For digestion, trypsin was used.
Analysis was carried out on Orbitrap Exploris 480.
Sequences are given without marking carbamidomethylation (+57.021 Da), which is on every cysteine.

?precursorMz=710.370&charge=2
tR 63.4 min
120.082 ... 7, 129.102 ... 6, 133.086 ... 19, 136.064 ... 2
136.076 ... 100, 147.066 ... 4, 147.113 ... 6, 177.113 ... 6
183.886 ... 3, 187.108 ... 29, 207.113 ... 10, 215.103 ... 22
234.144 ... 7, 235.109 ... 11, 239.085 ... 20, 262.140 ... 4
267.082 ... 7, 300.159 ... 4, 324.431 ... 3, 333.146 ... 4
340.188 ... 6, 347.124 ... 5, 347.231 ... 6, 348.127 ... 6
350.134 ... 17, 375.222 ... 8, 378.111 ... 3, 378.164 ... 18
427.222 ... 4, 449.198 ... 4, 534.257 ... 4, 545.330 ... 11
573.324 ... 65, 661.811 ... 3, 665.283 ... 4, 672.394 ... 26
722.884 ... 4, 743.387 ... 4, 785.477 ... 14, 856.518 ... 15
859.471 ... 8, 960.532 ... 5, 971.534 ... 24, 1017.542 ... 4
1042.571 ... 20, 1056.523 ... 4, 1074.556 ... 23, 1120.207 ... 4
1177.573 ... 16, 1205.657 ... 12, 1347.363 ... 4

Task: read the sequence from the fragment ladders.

Neutral precursor mass: 1418.725 Da, from m/z 710.370 at charge 2+.

In the y series, reading runs from the C-terminus and begins at water plus a proton (19.018):
y1 147.113: +128.095 = K
y2 234.144: +87.031 = S
y3 347.231: +113.087 = L/I
y5 573.324: +226.093 = a gap (could be E + P, in either order)
y6 672.394: +99.070 = V
y7 785.477: +113.083 = L/I
y8 856.518: +71.041 = A
y9 971.534: +115.016 = D
y10 1042.571: +71.037 = A
Interval from the last y ion to the full peptide (MH+): 377.16 = an unresolved gap

For the b series, read from the N-terminus and start from a proton (1.007):
b2 215.103: +214.096 = a gap (could be D + V, in either order)
b3 378.164: +163.061 = Y
b4 449.198: +71.034 = A

That gives <214.096>YADALV<226.093>LSK; these steps do not settle the rest. Each L may be isoleucine.

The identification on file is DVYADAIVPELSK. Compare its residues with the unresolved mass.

- DV: calculated 214.095, observed 214.096
- PE: calculated 226.095, observed 226.093
The peptide's calculated mass is 1418.729 Da.

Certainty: firm
Matched peaks:
y1 147.113
y2 234.144
y3 347.231
y5 573.324
y6 672.394
y7 785.477
y8 856.518
y9 971.534
y10 1042.571
y11 1205.657
b2 215.103
b3 378.164
b4 449.198
y1-18 129.102
a2 187.108
internal YA-28 207.113
internal YA 235.109
internal PEL 340.188
internal YAD 350.134
internal PELS 427.222
imm(Y) 136.076